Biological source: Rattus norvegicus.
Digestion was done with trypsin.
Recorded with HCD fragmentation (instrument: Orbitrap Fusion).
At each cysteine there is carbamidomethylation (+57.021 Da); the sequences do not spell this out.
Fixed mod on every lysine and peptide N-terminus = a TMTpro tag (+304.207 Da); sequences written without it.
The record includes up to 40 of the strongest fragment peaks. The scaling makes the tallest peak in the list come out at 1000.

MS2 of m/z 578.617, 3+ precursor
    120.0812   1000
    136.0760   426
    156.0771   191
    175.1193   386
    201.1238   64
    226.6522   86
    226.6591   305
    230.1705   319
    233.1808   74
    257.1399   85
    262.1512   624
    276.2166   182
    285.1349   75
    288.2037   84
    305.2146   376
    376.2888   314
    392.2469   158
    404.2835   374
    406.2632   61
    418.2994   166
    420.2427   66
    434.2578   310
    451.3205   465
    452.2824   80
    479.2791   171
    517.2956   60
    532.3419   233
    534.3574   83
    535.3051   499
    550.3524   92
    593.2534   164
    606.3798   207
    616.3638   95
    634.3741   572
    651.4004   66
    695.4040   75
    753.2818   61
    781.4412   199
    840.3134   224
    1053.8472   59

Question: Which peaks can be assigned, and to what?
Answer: {"Imm-F": 120.0812, "y_1": 175.1193, "TV internal": 201.1238, "y_2": 262.1512, "whole tag": 305.2146, "a_1": 406.2632, "b_1": 434.2578, "b_2-18": 517.2956, "b_2": 535.3051, "y_5": 593.2534, "a_3": 606.3798, "b_3-18": 616.3638, "b_3": 634.3741, "y_6": 753.2818, "b_4": 781.4412, "y_7": 840.3134}

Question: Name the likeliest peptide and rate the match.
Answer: ETVFLSCSEDSR
Certainty: confident, 99%

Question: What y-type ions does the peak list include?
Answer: y1, y2, y5, y6 and y7.